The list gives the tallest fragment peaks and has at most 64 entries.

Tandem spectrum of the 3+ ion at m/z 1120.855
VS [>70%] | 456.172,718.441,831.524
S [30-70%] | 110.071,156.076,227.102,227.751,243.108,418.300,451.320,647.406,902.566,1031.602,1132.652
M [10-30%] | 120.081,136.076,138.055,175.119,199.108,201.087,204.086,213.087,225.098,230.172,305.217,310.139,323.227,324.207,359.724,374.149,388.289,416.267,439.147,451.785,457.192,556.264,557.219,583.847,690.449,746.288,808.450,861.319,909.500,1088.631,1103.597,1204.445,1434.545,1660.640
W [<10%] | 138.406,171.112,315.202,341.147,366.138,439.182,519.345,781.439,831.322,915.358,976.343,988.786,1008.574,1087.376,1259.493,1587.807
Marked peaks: 718.441 b4, 456.172 int(PEND), 831.524 b5, 1031.602 b7, 1132.652 b8, 227.102 int(PE), 902.566 b6, 156.076 y1, 418.300 b1, 647.406 b3, 243.108 y2, 110.071 imm(H), 199.108 int(TP), 1660.640 y14, 374.149 y3, 457.192 int(ETPE), 305.217 cleaved tag, 746.288 y6, 1434.545 y12, 201.087 int(AE), 1204.445 y10, 690.449 a4, 225.098 y2-H2O, 556.264 int(PETEV), 861.319 y7, 341.147 int(PEN), 1087.376 y9-H2O, 1587.807 b12, 519.345 b2, 976.343 y8, 171.112 int(TP-CO)
Suggested sequence: [+304.2071]-LTQAIAETPENDIPETEVEDDEGWMSH (confidence 99%)
Intensity explained: 66%
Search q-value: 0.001
From protein: Spliceosome-associated protein CWC27 homolog (CWC27, Q6UX04)
Residues: 396-422
Organism: Homo sapiens
Order taken from the database: P9-D12, P14-E15, T16-E17, V18-E19, E22-W24

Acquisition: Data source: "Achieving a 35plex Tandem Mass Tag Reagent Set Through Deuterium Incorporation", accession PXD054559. The material is from Homo sapiens. Protease for the digest: trypsin. Spectra were acquired by HCD fragmentation.